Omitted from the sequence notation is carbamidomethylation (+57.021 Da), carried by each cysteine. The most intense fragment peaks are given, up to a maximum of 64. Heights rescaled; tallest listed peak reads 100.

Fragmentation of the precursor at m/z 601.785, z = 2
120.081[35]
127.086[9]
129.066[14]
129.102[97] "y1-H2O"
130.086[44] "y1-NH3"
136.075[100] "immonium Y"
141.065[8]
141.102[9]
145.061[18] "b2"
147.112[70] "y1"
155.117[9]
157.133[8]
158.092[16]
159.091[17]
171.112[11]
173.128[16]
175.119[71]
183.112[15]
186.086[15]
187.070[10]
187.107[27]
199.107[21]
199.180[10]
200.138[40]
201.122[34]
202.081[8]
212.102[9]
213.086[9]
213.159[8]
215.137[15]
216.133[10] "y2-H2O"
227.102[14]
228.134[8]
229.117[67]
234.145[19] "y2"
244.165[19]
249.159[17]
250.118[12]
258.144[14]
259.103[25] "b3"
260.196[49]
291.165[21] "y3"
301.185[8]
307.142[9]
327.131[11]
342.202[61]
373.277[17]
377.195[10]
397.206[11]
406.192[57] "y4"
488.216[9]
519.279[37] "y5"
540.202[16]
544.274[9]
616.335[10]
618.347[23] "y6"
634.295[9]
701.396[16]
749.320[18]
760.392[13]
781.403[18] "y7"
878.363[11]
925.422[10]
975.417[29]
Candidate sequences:
  SGNYYVLN[Deamidated]GSK 99%
Formula: C53H79N13O19 | Calculated monoisotopic mass: 1201.5615 Da | Explained intensity: 37% | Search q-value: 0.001 | Organism: Mus musculus | Order not fixed by the main ion series: S1-G2

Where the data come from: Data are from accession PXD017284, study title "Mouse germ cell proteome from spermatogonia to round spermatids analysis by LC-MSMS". Sample species: Mus musculus. Experimental condition: material: male germ cells; fraction: fraction 1. Proteins were proteolysed with trypsin. The measurements used Q Exactive HF as the mass spectrometer and HCD for fragmentation.